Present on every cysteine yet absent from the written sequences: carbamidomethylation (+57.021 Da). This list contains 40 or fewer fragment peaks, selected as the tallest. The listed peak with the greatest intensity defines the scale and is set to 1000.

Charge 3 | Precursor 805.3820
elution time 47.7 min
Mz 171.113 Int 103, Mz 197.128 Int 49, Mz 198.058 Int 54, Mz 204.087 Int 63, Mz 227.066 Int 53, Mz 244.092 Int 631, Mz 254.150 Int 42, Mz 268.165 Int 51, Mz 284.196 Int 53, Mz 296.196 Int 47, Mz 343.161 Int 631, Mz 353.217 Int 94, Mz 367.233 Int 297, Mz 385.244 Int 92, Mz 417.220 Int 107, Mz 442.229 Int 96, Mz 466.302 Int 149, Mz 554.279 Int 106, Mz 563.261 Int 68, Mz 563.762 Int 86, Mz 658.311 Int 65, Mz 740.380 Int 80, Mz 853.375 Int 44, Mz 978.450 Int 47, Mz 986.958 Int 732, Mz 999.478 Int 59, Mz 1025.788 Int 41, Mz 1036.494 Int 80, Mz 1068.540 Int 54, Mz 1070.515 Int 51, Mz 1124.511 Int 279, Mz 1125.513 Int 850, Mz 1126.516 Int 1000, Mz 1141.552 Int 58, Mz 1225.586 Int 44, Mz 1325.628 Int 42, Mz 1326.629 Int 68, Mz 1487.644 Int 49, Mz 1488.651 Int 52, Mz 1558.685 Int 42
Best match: DQVVPGLFACGEAACVSVHGANR (99%)
Elemental formula: C101H160N32O33S2 | Calculated monoisotopic mass: 2413.1267 Da | Mass error: -1.0 ppm | Measured neutral mass: 2413.124 Da | Order not fixed by the main ion series: D1-Q2, P5-L7, C10-E12, C15-V16, S17-V18, G20-R23
Fragment assignments: 171.113 = internal-GL, 197.128 = internal-VP, 227.066 = b2-17, 244.092 = b2, 254.150 = internal-VPG, 268.165 = internal-PGL, 296.196 = internal-VVP, 343.161 = b3, 353.217 = internal-VVPG, 367.233 = internal-VPGL, 417.220 = y4, 442.229 = b4, 554.279 = y5, 740.380 = y7, 853.375 = y16^2, 978.450 = y19-17^2, 986.958 = y19^2, 999.478 = y9, 1036.494 = y20^2, 1070.515 = y10, 1141.552 = y11, 1487.644 = y14, 1488.651 = y14 M+1, 1558.685 = y15

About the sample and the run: Proteome-wide survey of lysine lactylation in the necrotrophic plant pathogen Botrytis cinerea. Mycelial proteins from a pooled set of cultures were digested, lactylated peptides were enriched with a pan anti-lactyllysine antibody and identified by LC-MS/MS; there is no comparison between conditions. Sample conditions: organism: Botrytis cinerea; strain: B05.10; material: mycelium; genotype: wild type; medium: YEPD; extract: anti-lactyllysine enriched tryptic peptides. Proteolytic enzyme: trypsin. For these measurements the instrument was Q Exactive HF and fragmentation was done by HCD.